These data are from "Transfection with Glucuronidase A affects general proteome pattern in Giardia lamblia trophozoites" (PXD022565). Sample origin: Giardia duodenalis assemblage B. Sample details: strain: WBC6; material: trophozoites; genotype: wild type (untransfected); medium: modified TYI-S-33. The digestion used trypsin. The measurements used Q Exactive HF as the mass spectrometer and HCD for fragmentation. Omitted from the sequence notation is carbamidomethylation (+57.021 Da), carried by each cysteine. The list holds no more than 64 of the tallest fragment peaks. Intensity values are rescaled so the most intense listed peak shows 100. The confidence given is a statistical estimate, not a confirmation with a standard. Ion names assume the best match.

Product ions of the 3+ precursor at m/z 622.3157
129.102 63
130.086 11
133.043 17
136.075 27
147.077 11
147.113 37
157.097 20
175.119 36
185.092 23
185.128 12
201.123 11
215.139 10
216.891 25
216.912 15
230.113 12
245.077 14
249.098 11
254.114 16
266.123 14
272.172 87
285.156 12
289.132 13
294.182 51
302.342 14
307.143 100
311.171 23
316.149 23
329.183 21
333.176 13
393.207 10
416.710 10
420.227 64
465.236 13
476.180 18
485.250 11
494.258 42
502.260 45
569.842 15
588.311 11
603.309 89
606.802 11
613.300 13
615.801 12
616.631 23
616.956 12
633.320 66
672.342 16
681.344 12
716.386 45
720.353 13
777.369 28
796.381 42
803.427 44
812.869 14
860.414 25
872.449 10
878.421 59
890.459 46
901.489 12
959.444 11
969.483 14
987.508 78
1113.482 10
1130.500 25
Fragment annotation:
y1	175.119
y2	272.172
y4	502.260
y5	603.309
y6	716.386
y7	803.427
y8	890.459
y9	987.508
y9++	494.258
b7	633.320
b8	720.353
b9	777.369
b10	878.421
y7-H2O++	393.207
y8-H2O	872.449
y9-H2O++	485.250
b3-H2O	285.156
b5-H2O++	230.113
b10-H2O	860.414
p-NH3+++	616.631
int. GV-CO	129.102
int. GV	157.097
int. PS	185.092
int. SL	201.123
int. LT	215.139
Proposed peptides: {"KSSSSGVSGTPSSLTTEPR": "99%"}
Molecular formula: C75H129N23O32
Error: +4.2 ppm
Backbone bonds with an ion: 11 of 18
Measured neutral mass: 1863.925 Da
Order taken from the database: K1-V7, T16-E17